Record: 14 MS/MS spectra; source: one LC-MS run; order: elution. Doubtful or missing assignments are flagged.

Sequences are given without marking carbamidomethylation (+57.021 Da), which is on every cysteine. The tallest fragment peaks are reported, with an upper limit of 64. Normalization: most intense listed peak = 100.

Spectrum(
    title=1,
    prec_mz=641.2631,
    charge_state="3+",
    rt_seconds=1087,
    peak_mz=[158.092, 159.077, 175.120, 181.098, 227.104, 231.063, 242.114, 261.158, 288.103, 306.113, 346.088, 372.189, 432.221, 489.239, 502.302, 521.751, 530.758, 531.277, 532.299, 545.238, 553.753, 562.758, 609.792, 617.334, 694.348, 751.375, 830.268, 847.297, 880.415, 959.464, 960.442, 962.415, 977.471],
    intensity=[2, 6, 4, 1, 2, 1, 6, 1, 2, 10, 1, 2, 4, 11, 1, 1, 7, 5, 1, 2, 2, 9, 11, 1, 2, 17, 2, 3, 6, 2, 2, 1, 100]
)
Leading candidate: NSYHDDDLDDDDIQNK (confidence 0.90)
Chemical formula: C77H112N22O36
Calculated mass: 1920.7610 Da
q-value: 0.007
Peak assignments:
  261.16 y2
  502.30 y4
  617.33 y5
  962.42 y8
  847.30 b7
  372.19 y3-NH3
  830.27 b7-NH3
Apparently also in the isolation window: SAM[+15.9949]PEGYVQER [z=2] - b2 159.08, y1 175.12, b3 306.11, y3 432.22, y6 751.38, y8 977.47

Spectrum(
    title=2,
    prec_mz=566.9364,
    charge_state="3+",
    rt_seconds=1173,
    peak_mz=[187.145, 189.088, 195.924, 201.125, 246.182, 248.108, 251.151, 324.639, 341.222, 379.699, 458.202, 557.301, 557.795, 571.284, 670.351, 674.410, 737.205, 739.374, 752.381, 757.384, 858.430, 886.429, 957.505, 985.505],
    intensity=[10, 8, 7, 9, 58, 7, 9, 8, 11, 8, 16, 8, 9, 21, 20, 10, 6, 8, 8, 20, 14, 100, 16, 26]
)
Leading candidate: no peptide assigned
Several fragments fit a peptide of similar m/z: RGEDIVSEVK [z=2] - y2 246.18, b4 458.20, b5 571.28, b6 670.35, y6 674.41, b7 757.38, b8 886.43

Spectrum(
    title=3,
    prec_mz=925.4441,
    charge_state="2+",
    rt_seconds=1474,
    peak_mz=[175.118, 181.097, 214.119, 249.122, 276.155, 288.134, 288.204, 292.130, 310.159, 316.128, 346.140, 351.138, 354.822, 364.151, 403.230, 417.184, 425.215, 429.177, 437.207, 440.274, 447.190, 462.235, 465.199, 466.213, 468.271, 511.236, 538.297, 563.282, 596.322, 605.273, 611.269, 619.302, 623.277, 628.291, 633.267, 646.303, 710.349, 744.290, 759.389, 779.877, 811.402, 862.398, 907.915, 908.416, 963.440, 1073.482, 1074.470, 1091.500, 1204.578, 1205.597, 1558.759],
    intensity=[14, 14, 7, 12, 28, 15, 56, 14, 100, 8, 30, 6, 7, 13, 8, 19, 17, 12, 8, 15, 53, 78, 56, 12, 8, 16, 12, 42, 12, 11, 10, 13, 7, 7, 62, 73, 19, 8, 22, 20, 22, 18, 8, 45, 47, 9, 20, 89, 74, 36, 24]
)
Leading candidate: no confident match

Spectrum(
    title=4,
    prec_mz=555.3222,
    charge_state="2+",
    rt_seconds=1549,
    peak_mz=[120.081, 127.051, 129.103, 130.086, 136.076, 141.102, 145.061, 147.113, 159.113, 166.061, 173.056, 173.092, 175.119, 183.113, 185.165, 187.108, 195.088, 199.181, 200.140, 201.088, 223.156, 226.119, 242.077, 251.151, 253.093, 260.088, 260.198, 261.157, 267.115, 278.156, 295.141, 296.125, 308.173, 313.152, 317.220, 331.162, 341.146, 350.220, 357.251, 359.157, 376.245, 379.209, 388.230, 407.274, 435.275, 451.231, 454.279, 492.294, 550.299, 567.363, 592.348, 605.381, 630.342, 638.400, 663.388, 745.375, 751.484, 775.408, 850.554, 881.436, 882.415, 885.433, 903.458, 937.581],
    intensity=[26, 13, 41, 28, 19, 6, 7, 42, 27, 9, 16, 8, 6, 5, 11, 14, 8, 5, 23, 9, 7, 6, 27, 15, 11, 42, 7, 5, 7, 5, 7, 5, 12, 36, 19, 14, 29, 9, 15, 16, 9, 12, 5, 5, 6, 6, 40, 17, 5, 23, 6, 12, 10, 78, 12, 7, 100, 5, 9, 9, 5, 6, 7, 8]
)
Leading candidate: unknown
Several fragments fit a peptide of similar m/z: LVHIEAVGTDSGEPLK [z=3] - y1 147.11, y2 260.20, b3 350.22, y3 357.25, b5 592.35, y6 630.34, y7 745.38

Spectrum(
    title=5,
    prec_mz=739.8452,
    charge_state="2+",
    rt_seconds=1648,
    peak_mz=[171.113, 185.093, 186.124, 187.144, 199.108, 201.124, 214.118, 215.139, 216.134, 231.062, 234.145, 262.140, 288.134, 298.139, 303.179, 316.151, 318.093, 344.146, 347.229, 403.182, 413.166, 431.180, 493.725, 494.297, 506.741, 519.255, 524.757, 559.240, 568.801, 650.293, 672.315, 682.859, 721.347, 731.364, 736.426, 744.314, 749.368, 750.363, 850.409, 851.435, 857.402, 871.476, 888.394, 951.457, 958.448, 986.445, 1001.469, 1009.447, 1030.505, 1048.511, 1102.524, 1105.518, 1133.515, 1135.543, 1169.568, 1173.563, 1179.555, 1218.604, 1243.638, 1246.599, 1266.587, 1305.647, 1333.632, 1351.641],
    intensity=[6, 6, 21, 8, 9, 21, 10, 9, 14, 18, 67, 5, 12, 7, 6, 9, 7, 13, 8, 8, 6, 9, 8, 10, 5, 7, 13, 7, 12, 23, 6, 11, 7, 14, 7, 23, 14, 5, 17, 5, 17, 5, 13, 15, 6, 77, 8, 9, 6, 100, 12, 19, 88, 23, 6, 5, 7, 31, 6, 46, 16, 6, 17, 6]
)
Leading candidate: unassigned
Several fragments fit a peptide of similar m/z: DIDREDIEFISK [z=2] - y2 234.15, b3 344.15, y3 347.23, y4 494.30, y6 736.43, b6 744.31, b7 857.40, b8 986.45, b9 1133.52, b10 1246.60, b11 1333.63

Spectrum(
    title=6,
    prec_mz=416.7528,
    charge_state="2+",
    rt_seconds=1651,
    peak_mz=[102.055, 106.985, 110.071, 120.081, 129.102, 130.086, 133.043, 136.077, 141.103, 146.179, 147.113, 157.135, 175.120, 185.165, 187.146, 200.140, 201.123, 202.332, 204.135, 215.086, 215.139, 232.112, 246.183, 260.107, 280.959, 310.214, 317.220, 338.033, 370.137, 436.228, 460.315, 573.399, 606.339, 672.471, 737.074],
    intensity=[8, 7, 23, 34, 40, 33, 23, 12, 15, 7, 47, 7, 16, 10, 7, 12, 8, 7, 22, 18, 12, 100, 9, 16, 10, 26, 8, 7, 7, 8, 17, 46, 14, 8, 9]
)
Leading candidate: CVLTLVK (confidence 0.90)
Chemical formula: C37H69N9O10S
Calculated mass: 831.4888 Da
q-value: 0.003
Peak assignments:
  147.11 y1
  246.18 y2
  460.32 y4
  573.40 y5
  672.47 y6
  260.11 b2
  129.10 y1-H2O
  130.09 y1-NH3
  133.04 a1
  232.11 a2
  187.15 internal LT-CO
  215.14 internal LT

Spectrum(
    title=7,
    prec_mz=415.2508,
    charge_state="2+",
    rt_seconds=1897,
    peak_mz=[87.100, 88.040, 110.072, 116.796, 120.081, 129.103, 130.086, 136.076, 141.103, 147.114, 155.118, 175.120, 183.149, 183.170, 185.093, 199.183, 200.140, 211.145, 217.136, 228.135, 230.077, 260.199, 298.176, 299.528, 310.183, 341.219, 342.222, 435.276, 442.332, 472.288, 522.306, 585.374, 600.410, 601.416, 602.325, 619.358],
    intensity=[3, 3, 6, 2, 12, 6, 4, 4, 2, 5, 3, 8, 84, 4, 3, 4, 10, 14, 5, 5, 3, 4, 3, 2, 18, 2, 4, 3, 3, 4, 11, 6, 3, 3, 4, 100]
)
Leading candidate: PIPSLFR (confidence 0.65)
Peak assignments:
  175.12 y1
  435.28 y3
  522.31 y4
  619.36 y5
  310.18 y5^2
  211.15 b2
  183.15 a2
  185.09 internal PS
  298.18 internal IPS
  120.08 imm. F

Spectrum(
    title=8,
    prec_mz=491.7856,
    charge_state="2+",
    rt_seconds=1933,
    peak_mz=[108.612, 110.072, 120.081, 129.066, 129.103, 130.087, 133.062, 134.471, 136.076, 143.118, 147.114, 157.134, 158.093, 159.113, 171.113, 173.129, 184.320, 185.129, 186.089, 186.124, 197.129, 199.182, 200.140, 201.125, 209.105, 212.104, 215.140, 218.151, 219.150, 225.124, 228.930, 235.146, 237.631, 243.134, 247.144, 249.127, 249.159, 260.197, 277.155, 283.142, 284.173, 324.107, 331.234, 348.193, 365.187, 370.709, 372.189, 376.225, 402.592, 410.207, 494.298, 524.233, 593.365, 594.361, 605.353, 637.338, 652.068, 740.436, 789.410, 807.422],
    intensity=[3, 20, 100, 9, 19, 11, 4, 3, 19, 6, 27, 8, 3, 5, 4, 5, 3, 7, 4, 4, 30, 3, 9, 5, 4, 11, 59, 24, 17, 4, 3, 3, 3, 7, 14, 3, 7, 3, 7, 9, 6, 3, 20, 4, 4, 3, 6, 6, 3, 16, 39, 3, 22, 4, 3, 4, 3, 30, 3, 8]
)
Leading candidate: EIFVYLAK (confidence 0.98)
Chemical formula: C49H75N9O12
Calculated mass: 981.5535 Da
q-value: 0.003
Peak assignments:
  147.11 y1
  218.15 y2
  331.23 y3
  494.30 y4
  593.37 y5
  740.44 y6
  243.13 b2
  129.10 y1-H2O
  130.09 y1-NH3
  200.14 y2-H2O
  201.13 y2-NH3
  225.12 b2-H2O
  372.19 b3-H2O
  215.14 a2
  157.13 internal LA-CO
  185.13 internal LA
  219.15 internal FV-CO
  247.14 internal FV
  249.16 internal YL-CO
  277.16 internal YL
  348.19 internal YLA
  376.23 internal VYL
  410.21 internal FVY
  120.08 imm. F
  136.08 imm. Y

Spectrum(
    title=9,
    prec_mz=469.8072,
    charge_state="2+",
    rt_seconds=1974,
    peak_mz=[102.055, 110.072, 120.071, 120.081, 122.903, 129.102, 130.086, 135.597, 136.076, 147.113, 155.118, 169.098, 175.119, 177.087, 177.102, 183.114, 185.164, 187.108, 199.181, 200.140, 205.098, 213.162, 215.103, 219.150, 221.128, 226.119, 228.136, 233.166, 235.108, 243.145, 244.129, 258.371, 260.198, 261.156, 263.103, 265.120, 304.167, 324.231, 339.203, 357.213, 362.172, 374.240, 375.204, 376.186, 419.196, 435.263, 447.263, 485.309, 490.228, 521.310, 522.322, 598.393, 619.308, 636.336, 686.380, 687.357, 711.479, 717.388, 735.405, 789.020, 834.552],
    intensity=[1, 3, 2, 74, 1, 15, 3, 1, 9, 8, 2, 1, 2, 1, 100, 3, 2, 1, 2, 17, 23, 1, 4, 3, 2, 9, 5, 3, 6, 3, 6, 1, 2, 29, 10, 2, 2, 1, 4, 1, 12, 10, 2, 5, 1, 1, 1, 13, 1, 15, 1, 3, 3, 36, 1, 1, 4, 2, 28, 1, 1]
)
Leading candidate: NILLPQLK (confidence 0.80)
Peak assignments:
  147.11 y1
  260.20 y2
  485.31 y4
  598.39 y5
  711.48 y6
  228.14 b2
  129.10 y1-H2O
  130.09 y1-NH3
  200.14 a2
Apparently also in the isolation window: GFVDFLNK [z=2] - b2 205.10, y2 261.16, b3 304.17, y3 374.24, b4 419.20, y4 521.31, y5 636.34, y6 735.41

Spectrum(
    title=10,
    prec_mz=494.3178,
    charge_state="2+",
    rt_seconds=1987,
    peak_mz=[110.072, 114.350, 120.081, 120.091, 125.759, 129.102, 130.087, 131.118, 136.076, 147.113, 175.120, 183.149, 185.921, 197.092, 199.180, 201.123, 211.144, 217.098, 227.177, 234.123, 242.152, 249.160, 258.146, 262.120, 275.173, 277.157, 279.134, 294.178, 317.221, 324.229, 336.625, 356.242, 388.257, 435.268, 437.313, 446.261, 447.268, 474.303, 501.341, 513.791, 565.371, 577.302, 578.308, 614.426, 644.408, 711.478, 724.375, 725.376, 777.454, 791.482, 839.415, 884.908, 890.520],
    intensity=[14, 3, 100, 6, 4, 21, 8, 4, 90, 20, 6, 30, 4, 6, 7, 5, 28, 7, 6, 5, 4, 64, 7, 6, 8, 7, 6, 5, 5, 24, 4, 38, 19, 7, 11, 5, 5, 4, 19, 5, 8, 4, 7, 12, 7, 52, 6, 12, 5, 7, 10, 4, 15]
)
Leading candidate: YIPLILQK (confidence 0.98)
Chemical formula: C49H82N10O11
Calculated mass: 986.6165 Da
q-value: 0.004
Peak assignments:
  147.11 y1
  275.17 y2
  388.26 y3
  501.34 y4
  614.43 y5
  711.48 y6
  356.24 y6^2
  277.16 b2
  129.10 y1-H2O
  130.09 y1-NH3
  258.15 y2-NH3
  249.16 a2
  183.15 internal IP-CO
  199.18 internal LI-CO
  211.14 internal IP
  227.18 internal LI
  242.15 internal LQ
  324.23 internal IPL
  437.31 internal IPLI
  565.37 internal PLILQ
  136.08 imm. Y
Apparently also in the isolation window: FNFMEGLK [z=2] - b2 262.12, y3 317.22, y4 446.26, y5 577.30, y6 724.38

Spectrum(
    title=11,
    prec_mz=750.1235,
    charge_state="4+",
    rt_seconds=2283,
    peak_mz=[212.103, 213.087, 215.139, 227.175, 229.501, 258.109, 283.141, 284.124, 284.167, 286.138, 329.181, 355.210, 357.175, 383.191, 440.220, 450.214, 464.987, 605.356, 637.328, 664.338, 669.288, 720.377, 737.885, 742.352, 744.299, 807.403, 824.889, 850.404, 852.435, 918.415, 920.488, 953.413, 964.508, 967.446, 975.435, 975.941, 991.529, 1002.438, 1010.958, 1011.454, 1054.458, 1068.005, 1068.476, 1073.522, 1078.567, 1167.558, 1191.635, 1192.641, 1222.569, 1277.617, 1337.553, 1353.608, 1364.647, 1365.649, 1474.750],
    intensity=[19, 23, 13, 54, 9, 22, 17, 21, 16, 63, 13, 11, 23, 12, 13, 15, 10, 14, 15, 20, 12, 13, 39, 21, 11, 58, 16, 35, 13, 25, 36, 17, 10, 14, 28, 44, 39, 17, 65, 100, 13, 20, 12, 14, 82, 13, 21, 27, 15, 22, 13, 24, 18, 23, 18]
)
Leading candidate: unidentified

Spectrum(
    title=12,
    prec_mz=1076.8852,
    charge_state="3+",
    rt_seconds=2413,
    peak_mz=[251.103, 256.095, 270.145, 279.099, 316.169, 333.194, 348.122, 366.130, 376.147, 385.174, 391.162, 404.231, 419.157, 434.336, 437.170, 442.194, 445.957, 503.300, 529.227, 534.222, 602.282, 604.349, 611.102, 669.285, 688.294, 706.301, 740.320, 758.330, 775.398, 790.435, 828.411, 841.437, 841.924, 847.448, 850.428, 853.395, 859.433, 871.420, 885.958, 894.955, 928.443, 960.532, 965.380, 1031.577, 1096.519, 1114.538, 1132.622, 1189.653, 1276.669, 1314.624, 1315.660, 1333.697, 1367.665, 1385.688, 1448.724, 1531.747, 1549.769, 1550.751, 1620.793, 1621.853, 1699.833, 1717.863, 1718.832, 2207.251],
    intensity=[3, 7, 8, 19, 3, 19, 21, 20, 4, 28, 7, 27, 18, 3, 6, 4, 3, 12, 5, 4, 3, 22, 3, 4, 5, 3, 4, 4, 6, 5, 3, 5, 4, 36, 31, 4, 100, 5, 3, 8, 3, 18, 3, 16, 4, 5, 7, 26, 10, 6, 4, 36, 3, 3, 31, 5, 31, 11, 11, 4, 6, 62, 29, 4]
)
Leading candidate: unidentified
Several fragments fit a peptide of similar m/z: YDSAPATDGSGTALGWTVAWK [z=2] - b2 279.10, y2 333.19, b3 366.13, y3 404.23, b4 437.17, y4 503.30, b5 534.22, y5 604.35, b7 706.30, y7 847.45, y8 960.53, b10 965.38, y10 1132.62, y12 1276.67, y13 1333.70, y14 1448.72, y15 1549.77, y16 1620.79, y17 1717.86

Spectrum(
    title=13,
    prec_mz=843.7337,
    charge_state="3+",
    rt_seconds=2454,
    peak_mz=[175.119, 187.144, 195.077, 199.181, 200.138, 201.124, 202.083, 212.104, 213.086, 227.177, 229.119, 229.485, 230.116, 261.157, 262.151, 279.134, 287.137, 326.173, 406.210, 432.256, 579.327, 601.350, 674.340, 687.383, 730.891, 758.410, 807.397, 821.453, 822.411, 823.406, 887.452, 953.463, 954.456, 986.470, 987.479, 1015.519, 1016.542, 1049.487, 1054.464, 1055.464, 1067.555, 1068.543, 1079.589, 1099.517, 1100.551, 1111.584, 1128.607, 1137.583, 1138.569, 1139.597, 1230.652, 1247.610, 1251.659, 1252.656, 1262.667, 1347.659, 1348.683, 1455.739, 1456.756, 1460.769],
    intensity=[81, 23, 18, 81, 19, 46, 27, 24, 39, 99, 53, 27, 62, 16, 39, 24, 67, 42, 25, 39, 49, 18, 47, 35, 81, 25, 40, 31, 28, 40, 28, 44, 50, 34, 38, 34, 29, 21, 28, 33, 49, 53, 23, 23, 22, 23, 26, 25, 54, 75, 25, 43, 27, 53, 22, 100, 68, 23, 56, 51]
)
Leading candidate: no reliable match

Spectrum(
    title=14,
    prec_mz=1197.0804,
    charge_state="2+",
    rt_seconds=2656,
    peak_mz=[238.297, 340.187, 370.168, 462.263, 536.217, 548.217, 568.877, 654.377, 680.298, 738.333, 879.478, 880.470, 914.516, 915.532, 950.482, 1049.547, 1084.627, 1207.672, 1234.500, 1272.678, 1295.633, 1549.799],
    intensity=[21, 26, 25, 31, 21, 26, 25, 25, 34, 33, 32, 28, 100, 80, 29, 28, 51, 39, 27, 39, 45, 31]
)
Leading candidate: unidentified

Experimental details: The study characterises S-adenosylmethionine synthetase (PfSAMS) of Plasmodium falciparum with a conditional knockdown and proximity-dependent biotin identification (BioID). Parasite lines expressing PfSAMS fused to GFP-BirA were biotin-labelled, and biotinylated proteins from schizonts or gametocytes were enriched on streptavidin and compared with controls to define the PfSAMS interaction network. Recorded for this sample: organism: Plasmodium falciparum; strain: NF54; extract: streptavidin pull-down of biotinylated proteins; method: nanoLC-MS/MS Orbitrap Exploris 480 DDA positive mode. Digested with trypsin. The fragmentation method was HCD.